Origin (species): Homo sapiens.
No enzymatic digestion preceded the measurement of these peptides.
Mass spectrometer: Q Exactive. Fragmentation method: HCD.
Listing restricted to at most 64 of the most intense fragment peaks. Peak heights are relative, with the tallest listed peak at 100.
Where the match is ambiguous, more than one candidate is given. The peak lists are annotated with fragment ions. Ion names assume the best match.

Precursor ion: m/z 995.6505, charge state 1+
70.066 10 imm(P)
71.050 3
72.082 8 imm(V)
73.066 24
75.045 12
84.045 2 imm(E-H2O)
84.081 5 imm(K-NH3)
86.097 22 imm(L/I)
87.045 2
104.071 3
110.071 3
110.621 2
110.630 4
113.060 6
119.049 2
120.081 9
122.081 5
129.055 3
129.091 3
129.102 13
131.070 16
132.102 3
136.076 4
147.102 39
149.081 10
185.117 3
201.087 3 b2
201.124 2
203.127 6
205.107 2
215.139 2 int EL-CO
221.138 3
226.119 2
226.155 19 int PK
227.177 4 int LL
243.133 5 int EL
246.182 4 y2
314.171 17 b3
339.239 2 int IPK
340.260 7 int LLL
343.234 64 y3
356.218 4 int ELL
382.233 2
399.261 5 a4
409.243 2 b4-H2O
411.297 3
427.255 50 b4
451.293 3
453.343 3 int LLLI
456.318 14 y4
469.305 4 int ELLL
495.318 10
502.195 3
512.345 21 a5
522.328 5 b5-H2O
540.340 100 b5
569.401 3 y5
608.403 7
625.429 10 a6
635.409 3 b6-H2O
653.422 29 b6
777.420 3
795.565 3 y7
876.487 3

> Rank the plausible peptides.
{"AELLLIPKV": "very strong, 99%"}

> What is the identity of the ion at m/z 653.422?
The peak at m/z 653.422 belongs to b6, i.e. the first 6 residues (AELLLI), charge 1+.

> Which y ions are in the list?
y2, y3, y4, y5 and y7.